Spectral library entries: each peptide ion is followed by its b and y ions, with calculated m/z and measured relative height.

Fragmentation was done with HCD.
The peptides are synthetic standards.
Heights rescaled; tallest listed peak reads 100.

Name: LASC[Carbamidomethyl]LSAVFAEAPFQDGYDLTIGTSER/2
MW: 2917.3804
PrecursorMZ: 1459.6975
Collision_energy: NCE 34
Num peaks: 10
175.119 100 y1
272.160 20 b3
432.191 27 b4
549.263 31 y5
763.394 22 y7
876.479 28 y8
991.505 21 y9
1211.590 62 y11
1326.617 26 y12
1698.797 58 y15

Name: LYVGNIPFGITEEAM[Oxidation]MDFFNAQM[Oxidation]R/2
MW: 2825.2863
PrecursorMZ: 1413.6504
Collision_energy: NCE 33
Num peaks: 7
175.119 75 y1
277.155 100 b2
450.213 28 y3
547.287 70 b5
660.372 47 b6
782.361 24 y6
929.430 53 y7

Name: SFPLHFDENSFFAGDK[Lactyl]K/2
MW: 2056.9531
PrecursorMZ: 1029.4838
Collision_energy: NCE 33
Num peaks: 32
147.113 13 y1
235.108 18 b2
332.160 21 b3
347.229 100 y2
445.245 4 b4
462.256 11 y3
519.277 39 y4
582.303 13 b5
590.314 39 y5
729.372 6 b6
737.383 27 y6
798.859 3 b14^2+
807.365 32 y13^2+
844.399 5 b7
863.907 4 y14^2+
884.451 13 y7
912.434 23 y15^2+
971.483 12 y8
973.441 3 b8
1085.526 10 y9
1087.484 12 b9
1174.516 4 b10
1214.569 12 y10
1321.585 6 b11
1329.596 29 y11
1468.653 7 b12
1476.664 39 y12
1539.690 4 b13
1596.712 4 b14
1613.723 12 y13
1711.739 6 b15
1726.807 4 y14

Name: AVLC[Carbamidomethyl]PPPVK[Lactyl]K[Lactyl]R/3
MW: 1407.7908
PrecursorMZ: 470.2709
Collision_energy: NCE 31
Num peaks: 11
171.113 100 b2
175.119 76 y1
284.197 32 b3
375.235 4 y2
483.293 24 y7^2+
575.351 65 y3
619.850 8 y9^2+
674.420 12 y4
771.472 81 y5
868.525 38 y6
965.578 16 y7